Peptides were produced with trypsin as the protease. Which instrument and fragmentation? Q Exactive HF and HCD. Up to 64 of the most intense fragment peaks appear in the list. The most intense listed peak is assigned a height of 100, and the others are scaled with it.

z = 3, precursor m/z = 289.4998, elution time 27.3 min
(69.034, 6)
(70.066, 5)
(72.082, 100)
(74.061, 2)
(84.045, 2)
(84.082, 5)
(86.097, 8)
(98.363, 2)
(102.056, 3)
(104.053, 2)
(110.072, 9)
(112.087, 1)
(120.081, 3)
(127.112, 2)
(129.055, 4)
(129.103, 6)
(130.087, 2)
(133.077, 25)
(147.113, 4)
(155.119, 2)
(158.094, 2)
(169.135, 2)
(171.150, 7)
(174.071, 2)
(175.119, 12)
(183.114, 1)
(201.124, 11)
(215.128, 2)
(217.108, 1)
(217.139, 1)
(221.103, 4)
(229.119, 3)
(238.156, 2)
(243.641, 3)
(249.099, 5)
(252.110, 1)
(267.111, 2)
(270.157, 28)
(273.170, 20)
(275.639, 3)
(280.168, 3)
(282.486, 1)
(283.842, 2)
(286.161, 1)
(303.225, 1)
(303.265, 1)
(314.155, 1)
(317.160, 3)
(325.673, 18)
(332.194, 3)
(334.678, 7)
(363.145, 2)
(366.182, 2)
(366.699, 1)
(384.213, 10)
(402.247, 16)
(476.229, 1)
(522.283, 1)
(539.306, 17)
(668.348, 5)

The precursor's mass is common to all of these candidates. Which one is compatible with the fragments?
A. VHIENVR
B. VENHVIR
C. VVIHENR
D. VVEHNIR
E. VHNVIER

D, which is VVEHNIR. Matched ions (b and y): 2 for A, 3 for B, 4 for C, 7 for D and 2 for E.

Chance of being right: 0.99
Labelled peaks: {"72.082": "imm. V", "84.045": "imm. E-H2O", "86.097": "imm. L/I", "102.056": "imm. E", "110.072": "imm. H", "112.087": "imm. R-NH3", "158.094": "y1-NH3", "171.150": "a2", "175.119": "y1", "201.124": "internal-VE-CO", "229.119": "internal-VE", "249.099": "internal-EH-H2O", "252.110": "internal-HN", "267.111": "internal-EH", "270.157": "y4^2", "325.673": "y5-H2O^2", "334.678": "y5^2", "384.213": "y6^2", "402.247": "y3", "522.283": "y4-NH3", "539.306": "y4", "668.348": "y5"}